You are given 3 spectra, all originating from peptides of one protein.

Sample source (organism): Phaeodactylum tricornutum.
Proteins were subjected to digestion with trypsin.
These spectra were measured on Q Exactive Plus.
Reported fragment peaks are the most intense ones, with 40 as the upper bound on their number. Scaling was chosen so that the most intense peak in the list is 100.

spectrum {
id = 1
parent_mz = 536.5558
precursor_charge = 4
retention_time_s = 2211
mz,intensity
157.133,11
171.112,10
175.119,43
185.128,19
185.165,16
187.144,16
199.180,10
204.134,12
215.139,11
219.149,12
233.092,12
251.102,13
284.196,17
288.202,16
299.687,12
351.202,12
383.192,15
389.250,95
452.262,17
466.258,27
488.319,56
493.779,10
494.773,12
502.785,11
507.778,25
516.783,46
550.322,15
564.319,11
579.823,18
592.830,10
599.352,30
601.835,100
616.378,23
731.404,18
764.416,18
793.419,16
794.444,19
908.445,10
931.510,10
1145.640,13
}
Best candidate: IVERPQAHTIGPLDQVTIR (99%)
Interpreted peaks: 175.119 y1 | 288.202 y2 | 389.250 y3 | 488.319 y4 | 616.378 y5 | 731.404 y6 | 794.444 b7 | 931.510 b8 | 466.258 b8^2+ | 516.783 b9^2+ | 1145.640 b10 | 601.835 b11^2+ | 764.416 b14^2+ | 599.352 y5-NH3 | 299.687 y5-H2O^2+ | 507.778 b9-H2O^2+ | 564.319 b10-H2O^2+ | 592.830 b11-H2O^2+ | 185.165 a2 | 171.112 internal-IG | 187.144 internal-TI-CO | 215.139 internal-TI | 383.192 internal-GPLD

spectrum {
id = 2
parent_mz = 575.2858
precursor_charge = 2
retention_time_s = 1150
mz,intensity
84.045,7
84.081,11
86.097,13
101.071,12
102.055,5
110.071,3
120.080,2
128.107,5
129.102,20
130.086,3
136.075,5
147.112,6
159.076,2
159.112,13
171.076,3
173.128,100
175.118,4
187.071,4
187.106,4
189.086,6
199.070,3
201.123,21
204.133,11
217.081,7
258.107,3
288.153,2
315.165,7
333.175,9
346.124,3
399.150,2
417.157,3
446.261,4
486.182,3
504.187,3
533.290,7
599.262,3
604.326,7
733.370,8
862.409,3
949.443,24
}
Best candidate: TVSEEASIEGK (99%)
Interpreted peaks: 147.112 y1 | 204.133 y2 | 333.175 y3 | 446.261 y4 | 533.290 y5 | 604.326 y6 | 733.370 y7 | 862.409 y8 | 949.443 y9 | 201.123 b2 | 288.153 b3 | 129.102 y1-H2O | 130.086 y1-NH3 | 187.106 y2-NH3 | 315.165 y3-H2O | 599.262 b6-H2O | 173.128 a2 | 159.076 internal-AS | 187.071 internal-EG | 189.086 internal-SE-CO | 199.070 internal-SE-H2O | 217.081 internal-SE | 346.124 internal-SEE | 417.157 internal-SEEA | 84.045 E-H2O immonium | 84.081 K-NH3 immonium | 86.097 L/I immonium | 102.055 E immonium

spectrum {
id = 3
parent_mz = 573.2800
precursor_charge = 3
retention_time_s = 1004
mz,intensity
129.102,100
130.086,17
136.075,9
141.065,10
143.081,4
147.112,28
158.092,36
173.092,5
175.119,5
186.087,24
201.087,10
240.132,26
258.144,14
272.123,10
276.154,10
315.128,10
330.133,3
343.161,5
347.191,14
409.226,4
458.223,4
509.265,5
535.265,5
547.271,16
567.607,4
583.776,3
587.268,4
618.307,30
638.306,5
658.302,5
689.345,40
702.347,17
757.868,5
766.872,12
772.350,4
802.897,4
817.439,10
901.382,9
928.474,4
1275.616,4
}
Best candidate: NAEKEEAEKAAAEAEK (99%)
Interpreted peaks: 147.112 y1 | 276.154 y2 | 347.191 y3 | 547.271 y5 | 618.307 y6 | 689.345 y7 | 817.439 y8 | 409.226 y8^2+ | 509.265 y10^2+ | 1275.616 y12 | 638.306 y12^2+ | 702.347 y13^2+ | 766.872 y14^2+ | 535.265 y15^3+ | 186.087 b2 | 315.128 b3 | 772.350 b7 | 901.382 b8 | 129.102 y1-H2O | 130.086 y1-NH3 | 258.144 y2-H2O | 458.223 y4-H2O | 928.474 y9-H2O | 757.868 y14-H2O^2+ | 158.092 a2 | 567.607 precursor-NH3^3+ | 143.081 internal-AA | 173.092 internal-AE-CO | 201.087 internal-AE | 272.123 internal-AAE | 343.161 internal-AAAE

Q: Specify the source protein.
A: Coatomer subunit beta (COPbeta, B7FZV8).

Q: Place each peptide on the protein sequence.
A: TVSEEASIEGK (388-398), NAEKEEAEKAAAEAEK (512-527), IVERPQAHTIGPLDQVTIR (792-810).

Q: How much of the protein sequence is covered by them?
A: 46 of the 978 residues, or 5%.